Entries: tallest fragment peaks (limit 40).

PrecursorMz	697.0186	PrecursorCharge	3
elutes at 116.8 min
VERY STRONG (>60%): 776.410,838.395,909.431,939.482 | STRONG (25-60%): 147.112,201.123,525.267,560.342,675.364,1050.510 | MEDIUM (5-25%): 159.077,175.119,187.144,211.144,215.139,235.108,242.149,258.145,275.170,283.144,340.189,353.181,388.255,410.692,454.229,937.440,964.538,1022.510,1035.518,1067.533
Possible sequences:
- APLENPTDALQYTDATLQK | 99%
Molecular formula: C91H145N23O33 | Calculated monoisotopic mass: 2088.0375 Da | Error: -1.7 ppm | Matched intensity: 84% | Organism: Plasmodium berghei | Precursor neutral mass: 2088.034 Da
Assigned peaks:
147.112	y1+
275.170	y2+
388.255	y3+
560.342	y5+
675.364	y6+
776.410	y7+
939.482	y8+
1067.533	y9+
525.267	b5+
838.395	b8+
909.431	b9+
1022.510	b10+
258.145	y2-NH3+
1050.510	y9-NH3+
187.144	internal TL-CO
211.144	internal PL
215.139	internal TL
242.149	internal LQ
340.189	internal PLE
454.229	internal PLEN

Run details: Proteins were digested with trypsin. Analysis was carried out on Q Exactive Plus.